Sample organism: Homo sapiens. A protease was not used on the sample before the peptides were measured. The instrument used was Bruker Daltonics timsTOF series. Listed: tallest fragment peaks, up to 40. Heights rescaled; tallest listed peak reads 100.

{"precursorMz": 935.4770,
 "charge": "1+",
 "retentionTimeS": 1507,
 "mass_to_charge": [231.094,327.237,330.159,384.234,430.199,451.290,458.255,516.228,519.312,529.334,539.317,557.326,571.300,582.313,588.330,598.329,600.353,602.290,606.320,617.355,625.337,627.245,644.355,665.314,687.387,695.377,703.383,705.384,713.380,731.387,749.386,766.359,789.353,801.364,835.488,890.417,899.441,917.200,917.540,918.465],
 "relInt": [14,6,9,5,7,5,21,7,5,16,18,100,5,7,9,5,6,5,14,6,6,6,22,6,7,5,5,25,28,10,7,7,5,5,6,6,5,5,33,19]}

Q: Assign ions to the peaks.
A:
* 606.320 = y5+
* 705.384 = y6+ +V
* 231.094 = b2+ +TE
* 330.159 = b3+ +V
* 458.255 = b4+ +K
* 557.326 = b5+ +V
* 644.355 = b6+ +S
* 731.387 = b7+ +S
* 687.387 = y6-H2O+
* 539.317 = b5-H2O+
* 713.380 = b7-H2O+
* 529.334 = a5+
* 703.383 = a7+
* 918.465 = precursor-NH3+
* 327.237 = internal-VKV

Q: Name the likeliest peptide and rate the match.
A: {"TEVKVSSW": "very strong"}

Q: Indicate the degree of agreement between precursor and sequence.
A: The calculated m/z equals 935.4833; accordingly, the error equals -6.7 ppm.

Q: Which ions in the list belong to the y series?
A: y5 and y6.